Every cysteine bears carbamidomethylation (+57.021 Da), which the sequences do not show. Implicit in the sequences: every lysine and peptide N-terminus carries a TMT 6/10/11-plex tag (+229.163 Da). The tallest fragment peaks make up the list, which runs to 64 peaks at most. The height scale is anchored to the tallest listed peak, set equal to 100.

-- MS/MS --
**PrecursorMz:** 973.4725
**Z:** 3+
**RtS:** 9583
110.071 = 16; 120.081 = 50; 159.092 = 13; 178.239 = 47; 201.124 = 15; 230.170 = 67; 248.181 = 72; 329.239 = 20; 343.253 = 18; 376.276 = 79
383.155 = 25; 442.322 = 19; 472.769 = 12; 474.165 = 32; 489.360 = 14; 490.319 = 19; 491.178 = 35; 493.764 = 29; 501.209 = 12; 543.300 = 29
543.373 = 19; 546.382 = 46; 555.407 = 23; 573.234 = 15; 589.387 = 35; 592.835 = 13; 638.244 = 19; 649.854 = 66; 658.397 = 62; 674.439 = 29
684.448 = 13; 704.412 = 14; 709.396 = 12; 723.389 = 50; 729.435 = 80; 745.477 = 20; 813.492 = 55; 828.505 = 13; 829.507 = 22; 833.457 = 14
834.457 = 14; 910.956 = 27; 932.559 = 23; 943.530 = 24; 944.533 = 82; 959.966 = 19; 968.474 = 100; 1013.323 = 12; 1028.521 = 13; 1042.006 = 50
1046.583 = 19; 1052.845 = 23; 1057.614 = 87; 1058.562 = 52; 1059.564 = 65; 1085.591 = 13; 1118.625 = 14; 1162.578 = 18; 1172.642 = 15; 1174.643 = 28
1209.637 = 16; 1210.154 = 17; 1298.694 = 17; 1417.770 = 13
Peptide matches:
#1 RDTAQQGVVNFPYDDFIQCVMSV	highly likely, 90%
Formula: C125[13C]4H197N32[15N]O40S2 | Calculated monoisotopic mass: 2917.3942 Da | Error: +0.5 ppm | Matched intensity: 30% | From protein: EF-hand domain-containing protein (SRI, A0ABI7WBZ3) | Location: 225-247 | Organism: Felis catus | Measured neutral mass: 2917.396 Da | Residues whose order the peaks leave open: R1-G7, P12-D14, I17-Q18, C19-V23
Fragment ions: b15++ (968.474), intact tag (230.170), b10++ (649.854), b16++ (1042.006), b11++ (723.389), imm. F (120.081), internal-PYDD (491.178), b7++ (493.764), b8++ (543.300), b14++ (910.956), internal-PYDDF (638.244), b15-NH3++ (959.966), b18++ (1162.578), b10 (1298.694), b9++ (592.835), b8 (1085.591)

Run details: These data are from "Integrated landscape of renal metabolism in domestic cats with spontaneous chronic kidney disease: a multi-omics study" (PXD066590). Taxon: Felis catus. Conditions of this sample: material: kidney medulla. Protease: trypsin. Instrument used: Orbitrap Fusion Lumos.